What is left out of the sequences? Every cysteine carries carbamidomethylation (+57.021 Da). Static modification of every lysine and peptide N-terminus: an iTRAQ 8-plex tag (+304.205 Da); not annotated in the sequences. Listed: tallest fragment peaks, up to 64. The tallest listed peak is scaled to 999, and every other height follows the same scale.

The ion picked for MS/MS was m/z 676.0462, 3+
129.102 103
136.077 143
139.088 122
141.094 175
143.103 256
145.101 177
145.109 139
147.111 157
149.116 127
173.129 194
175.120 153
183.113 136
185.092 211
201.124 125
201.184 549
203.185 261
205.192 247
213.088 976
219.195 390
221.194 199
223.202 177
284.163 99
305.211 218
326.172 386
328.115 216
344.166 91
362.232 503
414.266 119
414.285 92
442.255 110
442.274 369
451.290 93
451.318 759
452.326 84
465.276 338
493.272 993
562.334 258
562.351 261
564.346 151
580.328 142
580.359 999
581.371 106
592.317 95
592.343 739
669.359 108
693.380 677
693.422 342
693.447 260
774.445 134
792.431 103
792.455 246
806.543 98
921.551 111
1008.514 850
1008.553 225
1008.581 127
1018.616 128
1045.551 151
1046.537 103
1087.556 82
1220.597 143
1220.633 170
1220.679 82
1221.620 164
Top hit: GMVTVTDPDLIEK - 0.99
Chemical formula: C75[13C]14H152N20[15N]2O28S
Calculated monoisotopic mass: 2025.1278 Da
Mass error: -5.4 ppm
Share of listed intensity explained: 55%
Cleavages seen: 11 of 12
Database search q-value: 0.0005
From protein: Ubiquitin-activating enzyme E1 C-terminal domain-containing protein (UBA6, A0ABI7XLC8)
Protein positions: 491-503
Taxon: Felis catus
Observed mass: 2025.117 Da
Explained peaks: 173.129 is int VT-CO; 183.113 is int VT-H2O; 185.092 is int DP-CO; 201.124 is int VT; 213.088 is int DP; 305.211 is tag ion; 326.172 is int PDL; 328.115 is int DPD; 362.232 is b1; 451.318 is y1; 465.276 is a2; 493.272 is b2; 562.351 is y2-H2O; 564.346 is a3; 580.359 is y2; 592.343 is b3; 693.380 is b4; 693.447 is y3; 774.445 is b5-H2O; 792.455 is b5; 806.543 is y4; 921.551 is y5; 1018.616 is y6; 1087.556 is b8-H2O; 1220.597 is b9

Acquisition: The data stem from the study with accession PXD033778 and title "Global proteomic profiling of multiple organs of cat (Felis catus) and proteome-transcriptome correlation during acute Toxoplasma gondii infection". Taxon: Felis catus. Sample conditions: time: 7 days post-infection. Enzyme used for proteolysis: trypsin. Spectra were acquired on TripleTOF 5600.